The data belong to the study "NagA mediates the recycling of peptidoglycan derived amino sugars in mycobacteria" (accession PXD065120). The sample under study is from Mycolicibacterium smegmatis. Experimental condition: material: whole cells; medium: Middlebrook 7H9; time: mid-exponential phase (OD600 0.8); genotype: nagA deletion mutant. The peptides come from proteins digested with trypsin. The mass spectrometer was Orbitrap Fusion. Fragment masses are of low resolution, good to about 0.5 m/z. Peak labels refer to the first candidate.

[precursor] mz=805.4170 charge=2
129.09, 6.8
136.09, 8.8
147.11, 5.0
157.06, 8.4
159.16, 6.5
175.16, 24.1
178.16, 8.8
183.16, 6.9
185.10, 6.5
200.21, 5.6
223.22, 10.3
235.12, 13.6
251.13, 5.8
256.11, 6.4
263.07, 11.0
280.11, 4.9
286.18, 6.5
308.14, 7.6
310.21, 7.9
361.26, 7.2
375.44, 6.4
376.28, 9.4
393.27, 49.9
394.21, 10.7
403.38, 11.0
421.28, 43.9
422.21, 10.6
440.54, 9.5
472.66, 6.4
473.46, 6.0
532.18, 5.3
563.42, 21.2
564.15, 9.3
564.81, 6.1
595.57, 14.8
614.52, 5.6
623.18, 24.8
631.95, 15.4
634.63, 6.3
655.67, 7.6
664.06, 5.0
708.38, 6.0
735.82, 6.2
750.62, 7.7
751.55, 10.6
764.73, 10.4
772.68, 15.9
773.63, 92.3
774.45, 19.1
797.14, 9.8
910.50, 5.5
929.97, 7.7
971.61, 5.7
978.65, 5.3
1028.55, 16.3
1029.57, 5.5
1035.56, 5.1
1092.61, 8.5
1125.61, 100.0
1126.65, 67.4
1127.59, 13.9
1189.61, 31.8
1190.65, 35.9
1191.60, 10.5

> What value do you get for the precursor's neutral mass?
It is 1608.819 Da, since (m/z − 1.00728) × 2 gives that value.

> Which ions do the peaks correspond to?
175.16  y1 +R
563.42  y4 +M(ox)LQ
978.65  y8
1035.56  y9 +G
1092.61  y10 +G
1189.61  y11 +P
595.57  y11++
664.06  y12++ +H
421.28  b4
157.06  y1-H2O
286.18  y2-NH3
403.38  b4-H2O
614.52  b7-H2O
256.11  a3
393.27  a4
159.16  imm(W)
422.21  b4 13C

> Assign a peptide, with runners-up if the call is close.
LGIHPGGGATWM(ox)LQR
Assignment confidence: 0.99

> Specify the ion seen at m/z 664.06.
The peak at m/z 664.06 is assigned to y12++, which represents the last 12 residues (HPGGGATWMLQR), charge 2+.

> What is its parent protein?
Enoyl-CoA hydratase (MSMEG_4709, A0R1D1), residues 131 to 145.

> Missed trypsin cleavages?
Missed sites: 0.